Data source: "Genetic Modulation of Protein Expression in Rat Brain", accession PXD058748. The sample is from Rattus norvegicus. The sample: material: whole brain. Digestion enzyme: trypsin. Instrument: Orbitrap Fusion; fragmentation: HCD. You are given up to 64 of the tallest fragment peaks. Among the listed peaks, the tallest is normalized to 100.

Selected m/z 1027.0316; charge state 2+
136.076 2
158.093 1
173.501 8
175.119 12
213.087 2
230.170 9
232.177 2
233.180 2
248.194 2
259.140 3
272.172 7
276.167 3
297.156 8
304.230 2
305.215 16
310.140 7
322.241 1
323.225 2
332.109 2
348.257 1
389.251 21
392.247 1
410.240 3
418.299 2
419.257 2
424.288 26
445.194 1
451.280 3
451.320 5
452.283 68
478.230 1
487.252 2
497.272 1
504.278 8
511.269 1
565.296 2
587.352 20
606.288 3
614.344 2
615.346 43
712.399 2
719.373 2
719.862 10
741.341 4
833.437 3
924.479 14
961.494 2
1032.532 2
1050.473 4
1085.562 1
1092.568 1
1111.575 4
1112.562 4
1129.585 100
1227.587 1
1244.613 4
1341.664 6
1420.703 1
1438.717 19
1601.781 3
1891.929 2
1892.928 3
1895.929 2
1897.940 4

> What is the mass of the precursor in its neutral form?
Evaluating 2 × (m/z − 1.00728) gives 2052.049 Da.

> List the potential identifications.
1. [TMTpro]-FYPPDPAQLSEDITR [confident, 99%]

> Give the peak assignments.
mz,ion
136.076,Y immonium
158.093,y1-NH3
175.119,y1
213.087,int(PD)
259.140,y2-NH3
276.167,y2
297.156,int(PAQ)
305.215,whole tag
310.140,int(PPD)
332.109,int(SED)
389.251,y3
410.240,int(PAQL)
424.288,a1
445.194,int(LSED)
452.283,b1
478.230,int(PPDPA)
487.252,y4-NH3
497.272,int(PAQLS)
504.278,y4
565.296,y10^2+
587.352,a2
606.288,int(PPDPAQ)
615.346,b2
712.399,b3
719.862,y13^2+
833.437,y7
924.479,b5
961.494,y8
1032.532,y9
1092.568,b7
1111.575,y10-H2O
1112.562,y10-NH3
1129.585,y10
1227.587,y11-NH3
1244.613,y11
1341.664,y12
1420.703,y13-H2O
1438.717,y13
1601.781,y14

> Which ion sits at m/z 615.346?
What appears at m/z 615.346 is b2, namely the first 2 residues (FY), charge 1+.